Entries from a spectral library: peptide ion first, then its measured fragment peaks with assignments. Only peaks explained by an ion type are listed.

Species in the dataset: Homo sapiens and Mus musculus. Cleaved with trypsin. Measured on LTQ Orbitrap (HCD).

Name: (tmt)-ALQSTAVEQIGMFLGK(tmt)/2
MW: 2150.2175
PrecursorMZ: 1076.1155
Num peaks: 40
120.08 63 imm. F
230.17 999 intact tag
242.15 42 int LQ
258.11 53 int EQ
273.21 257 a1+
301.21 551 b1+
357.18 34 int VEQ
376.28 271 y1+
386.30 121 a2+
414.29 370 b2+
433.30 423 y2+
514.35 105 a3+
542.35 354 b3+
546.38 208 y3+
601.39 66 a4+
611.37 34 b4-H2O+
629.38 201 b4+
693.45 164 y4+
702.43 71 a5+
712.42 83 b5-H2O+
730.43 248 b5+
773.47 75 a6+
783.46 82 b6-H2O+
801.47 380 b6+
824.49 68 y5+
872.54 37 a7+
881.51 249 y6+
900.53 230 b7+
994.59 96 y7+
1029.58 182 b8+
1122.65 40 y8+
1123.66 44 y8+ 13C
1157.63 145 b9+
1158.64 179 b9+ 13C
1251.69 50 y9+
1252.70 75 b10-H2O+
1270.72 45 b10+
1271.72 50 b10+ 13C
1327.74 44 b11+
1328.74 67 b11+ 13C
Probability: 99%